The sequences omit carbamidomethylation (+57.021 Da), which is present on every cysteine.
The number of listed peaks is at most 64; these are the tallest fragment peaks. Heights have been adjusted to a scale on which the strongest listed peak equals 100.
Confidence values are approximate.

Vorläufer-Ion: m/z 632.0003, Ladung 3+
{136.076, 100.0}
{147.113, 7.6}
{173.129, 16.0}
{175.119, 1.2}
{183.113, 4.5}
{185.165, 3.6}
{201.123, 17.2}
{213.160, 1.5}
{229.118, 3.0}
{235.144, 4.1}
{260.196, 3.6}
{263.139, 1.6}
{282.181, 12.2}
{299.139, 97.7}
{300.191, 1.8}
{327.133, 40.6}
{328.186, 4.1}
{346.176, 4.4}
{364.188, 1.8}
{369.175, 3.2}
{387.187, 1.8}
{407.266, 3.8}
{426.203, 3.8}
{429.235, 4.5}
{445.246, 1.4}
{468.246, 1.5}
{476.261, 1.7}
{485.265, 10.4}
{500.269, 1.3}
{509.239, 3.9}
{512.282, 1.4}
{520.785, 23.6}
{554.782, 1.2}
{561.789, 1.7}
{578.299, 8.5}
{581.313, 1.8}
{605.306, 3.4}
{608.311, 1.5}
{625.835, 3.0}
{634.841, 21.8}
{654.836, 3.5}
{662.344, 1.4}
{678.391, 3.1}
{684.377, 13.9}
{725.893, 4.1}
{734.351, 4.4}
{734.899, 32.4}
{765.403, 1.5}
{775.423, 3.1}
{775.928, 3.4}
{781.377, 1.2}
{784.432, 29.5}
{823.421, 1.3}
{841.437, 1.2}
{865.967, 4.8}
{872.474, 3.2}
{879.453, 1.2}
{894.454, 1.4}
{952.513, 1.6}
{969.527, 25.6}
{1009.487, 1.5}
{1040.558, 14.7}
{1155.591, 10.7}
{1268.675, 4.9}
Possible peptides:
  YYVTVIDAPGHRDFIK	secure
Mods: none | Cleavages seen: 13 of 15 | Observed mass: 1892.979 Da
Matched peaks: 147.113 y1 | 260.196 y2 | 407.266 y3 | 678.391 y5 | 872.474 y7 | 969.527 y8 | 485.265 y8^2 | 1040.558 y9 | 520.785 y9^2 | 1155.591 y10 | 578.299 y10^2 | 1268.675 y11 | 634.841 y11^2 | 684.377 y12^2 | 734.899 y13^2 | 784.432 y14^2 | 865.967 y15^2 | 327.133 b2 | 426.203 b3 | 476.261 y8-H2O^2 | 625.835 y11-H2O^2 | 725.893 y13-H2O^2 | 775.423 y14-H2O^2 | 509.239 b4-H2O | 608.311 b5-H2O | 299.139 a2 | 173.129 VT-CO internal | 183.113 VT-H2O internal | 185.165 VI-CO internal | 201.123 VT internal | 213.160 VI internal | 229.118 ID internal | 235.144 YV-CO internal | 263.139 YV internal | 282.181 VTV-H2O internal | 300.191 VTV internal | 328.186 VID internal | 346.176 YVT-H2O internal | 364.188 YVT internal | 429.235 TVID internal | 136.076 immonium Y | 775.928 y14-H2O^2 M+1

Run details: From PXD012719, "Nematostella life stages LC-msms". Sampled organism(s): Nematostella vectensis. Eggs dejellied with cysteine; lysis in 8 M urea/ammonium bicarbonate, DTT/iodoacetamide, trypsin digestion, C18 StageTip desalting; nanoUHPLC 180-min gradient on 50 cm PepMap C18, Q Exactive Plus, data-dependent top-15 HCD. Peptides were generated by digestion with trypsin. Peptide fragmentation: HCD.